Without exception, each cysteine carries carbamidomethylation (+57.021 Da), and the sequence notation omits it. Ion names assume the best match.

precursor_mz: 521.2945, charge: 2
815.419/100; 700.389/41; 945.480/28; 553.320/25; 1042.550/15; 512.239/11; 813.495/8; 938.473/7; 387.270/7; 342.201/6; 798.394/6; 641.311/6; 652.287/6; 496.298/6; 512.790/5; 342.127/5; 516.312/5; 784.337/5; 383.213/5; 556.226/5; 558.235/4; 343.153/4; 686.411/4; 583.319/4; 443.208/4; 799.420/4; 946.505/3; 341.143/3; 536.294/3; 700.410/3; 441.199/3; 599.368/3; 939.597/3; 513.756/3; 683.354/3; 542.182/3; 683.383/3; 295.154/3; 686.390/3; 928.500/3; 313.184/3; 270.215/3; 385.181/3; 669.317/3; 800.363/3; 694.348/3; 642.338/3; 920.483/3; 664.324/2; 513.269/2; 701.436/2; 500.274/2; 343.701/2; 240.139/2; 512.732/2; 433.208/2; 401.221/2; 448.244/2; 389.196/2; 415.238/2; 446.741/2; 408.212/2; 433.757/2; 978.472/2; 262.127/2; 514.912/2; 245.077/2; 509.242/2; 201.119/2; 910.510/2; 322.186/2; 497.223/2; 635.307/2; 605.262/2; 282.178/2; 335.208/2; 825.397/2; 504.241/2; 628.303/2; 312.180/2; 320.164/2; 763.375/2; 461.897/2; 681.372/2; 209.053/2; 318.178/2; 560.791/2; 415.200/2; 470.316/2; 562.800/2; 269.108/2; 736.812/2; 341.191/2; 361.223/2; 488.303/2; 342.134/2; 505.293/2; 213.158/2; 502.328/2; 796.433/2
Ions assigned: [(312.18, "y2 +HR"), (383.21, "y3 +A"), (496.30, "y4 +I"), (553.32, "y5 +G"), (700.39, "y6 +F"), (815.42, "y7 +D"), (408.21, "y7²⁺"), (928.50, "y8 +I"), (342.20, "b3 +LID"), (295.15, "y2-NH3"), (240.14, "y4-NH3²⁺"), (536.29, "y5-NH3"), (683.35, "y6-NH3"), (798.39, "y7-NH3"), (512.79, "precursor-NH3²⁺"), (322.19, "internal-IAH"), (433.21, "internal-IDFG")]
Proposed peptides: {"LIDFGIAHR": "99%"}
Molecular formula: C48H76N14O12; Calculated monoisotopic mass: 1040.5767 Da; Bond coverage: 7 of 8; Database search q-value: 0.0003; Species: Mus musculus

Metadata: This sample is of Mus musculus origin. Sample details: material: bone marrow myeloma cells; treatment: immunoprecipitation with anti-YBX1 antibody; extract: YBX1 immunoprecipitate, in-gel trypsin digest. The peptides come from proteins digested with trypsin. Peptides were fragmented with CID and the spectra were recorded on Q Exactive HF.